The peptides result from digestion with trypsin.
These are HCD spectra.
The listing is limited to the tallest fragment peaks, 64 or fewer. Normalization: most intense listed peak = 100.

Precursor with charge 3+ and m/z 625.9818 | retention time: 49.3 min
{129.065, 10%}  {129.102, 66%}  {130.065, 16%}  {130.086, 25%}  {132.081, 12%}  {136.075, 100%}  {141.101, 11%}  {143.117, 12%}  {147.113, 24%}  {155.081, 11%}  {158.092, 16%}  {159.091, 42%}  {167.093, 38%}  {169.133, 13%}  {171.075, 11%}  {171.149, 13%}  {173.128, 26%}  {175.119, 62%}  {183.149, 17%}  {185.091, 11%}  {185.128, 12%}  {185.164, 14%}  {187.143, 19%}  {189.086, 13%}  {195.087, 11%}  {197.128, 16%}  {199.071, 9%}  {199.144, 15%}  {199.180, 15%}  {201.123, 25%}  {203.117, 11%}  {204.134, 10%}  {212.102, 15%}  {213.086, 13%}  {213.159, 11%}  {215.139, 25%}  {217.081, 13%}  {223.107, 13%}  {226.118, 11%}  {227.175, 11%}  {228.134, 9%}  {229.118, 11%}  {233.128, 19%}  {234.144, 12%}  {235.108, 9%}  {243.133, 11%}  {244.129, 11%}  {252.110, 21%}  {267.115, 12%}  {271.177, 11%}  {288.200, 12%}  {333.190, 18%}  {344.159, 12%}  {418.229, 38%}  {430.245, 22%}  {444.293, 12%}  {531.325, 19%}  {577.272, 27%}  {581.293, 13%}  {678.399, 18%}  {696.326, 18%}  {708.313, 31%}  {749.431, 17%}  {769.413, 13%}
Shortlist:
1. [+57.0215]-HGPVEMPYTLLYPSSK, probability 70%
2. H[+57.0215]GPVEMPYTLLYPSSK, probability 15%
The site of the modification is ambiguous.
Ions assigned, assuming the first:
| m/z | ion |
|---|---|
| 147.113 | y1 |
| 234.144 | y2 |
| 418.229 | y4 |
| 581.293 | y5 |
| 195.087 | b1 |
| 252.110 | b2 |
| 577.272 | b5 |
| 708.313 | b6 |
| 129.102 | y1-H2O |
| 130.086 | y1-NH3 |
| 167.093 | a1 |
| 136.075 | immonium Y |